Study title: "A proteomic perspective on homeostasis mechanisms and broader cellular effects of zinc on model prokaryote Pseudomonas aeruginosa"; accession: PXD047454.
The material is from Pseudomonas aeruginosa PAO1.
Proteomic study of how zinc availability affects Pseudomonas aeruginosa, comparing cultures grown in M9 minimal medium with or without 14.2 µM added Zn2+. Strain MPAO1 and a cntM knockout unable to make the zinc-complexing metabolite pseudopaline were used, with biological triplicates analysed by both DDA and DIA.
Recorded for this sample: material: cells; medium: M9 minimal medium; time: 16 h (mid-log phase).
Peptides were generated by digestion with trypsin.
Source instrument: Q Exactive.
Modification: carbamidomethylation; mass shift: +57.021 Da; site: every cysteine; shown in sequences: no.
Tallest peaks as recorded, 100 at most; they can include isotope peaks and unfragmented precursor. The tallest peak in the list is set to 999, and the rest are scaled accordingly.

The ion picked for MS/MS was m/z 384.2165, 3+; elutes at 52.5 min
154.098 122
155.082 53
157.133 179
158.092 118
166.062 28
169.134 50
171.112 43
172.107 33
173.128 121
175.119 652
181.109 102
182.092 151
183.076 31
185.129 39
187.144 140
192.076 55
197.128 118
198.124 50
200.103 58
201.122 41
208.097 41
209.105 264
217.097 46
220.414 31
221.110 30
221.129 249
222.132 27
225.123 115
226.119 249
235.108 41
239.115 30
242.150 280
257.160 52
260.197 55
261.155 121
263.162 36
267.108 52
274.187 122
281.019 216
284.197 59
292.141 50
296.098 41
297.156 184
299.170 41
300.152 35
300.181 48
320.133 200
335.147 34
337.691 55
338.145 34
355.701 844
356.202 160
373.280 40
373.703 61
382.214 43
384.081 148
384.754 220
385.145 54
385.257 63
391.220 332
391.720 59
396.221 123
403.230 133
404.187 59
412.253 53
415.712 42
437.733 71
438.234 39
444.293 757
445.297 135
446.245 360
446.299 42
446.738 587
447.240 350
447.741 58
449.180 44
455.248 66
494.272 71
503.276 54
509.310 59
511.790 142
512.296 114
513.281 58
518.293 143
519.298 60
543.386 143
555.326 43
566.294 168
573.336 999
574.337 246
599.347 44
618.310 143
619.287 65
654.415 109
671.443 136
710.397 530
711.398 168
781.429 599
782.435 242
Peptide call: GALQAHEGLVR
Confidence: 0.99
Other contenders: none
Modifications: none
Share of listed intensity explained: 64%
Bonds covered: 8 of 10
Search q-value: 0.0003
Protein match: Polymer-forming cytoskeletal protein (PA0664, Q9I5Q7)
Location: 48-58
Taxon: Pseudomonas aeruginosa
Annotation: 175.12 = y1+, 274.19 = y2+, 444.29 = y4+, 573.34 = y5+, 710.40 = y6+, 355.70 = y6++, 781.43 = y7+, 391.22 = y7++, 455.25 = y8++, 511.79 = y9++, 242.15 = b3+, 158.09 = y1-NH3+, 257.16 = y2-NH3+, 555.33 = y5-H2O+, 382.21 = y7-H2O++, 446.25 = y8-H2O++, 446.74 = y8-NH3++, 503.28 = y9-NH3++, 157.13 = int AL-CO, 171.11 = int GL, 172.11 = int QA-CO, 181.11 = int AH-CO, 185.13 = int AL, 200.10 = int QA, 209.11 = int AH, 239.12 = int HE-CO, 267.11 = int HE, 320.13 = int AHE-H2O, 338.15 = int AHE, 356.20 = y6++ 13C, 391.72 = y7++ 13C, 445.30 = y4+ 13C, 446.30 = y4+ 13C2, 447.24 = y8-NH3++ 13C, 447.74 = y8-NH3++ 13C2, 512.30 = y9++ 13C, 574.34 = y5+ 13C, 711.40 = y6+ 13C, 782.44 = y7+ 13C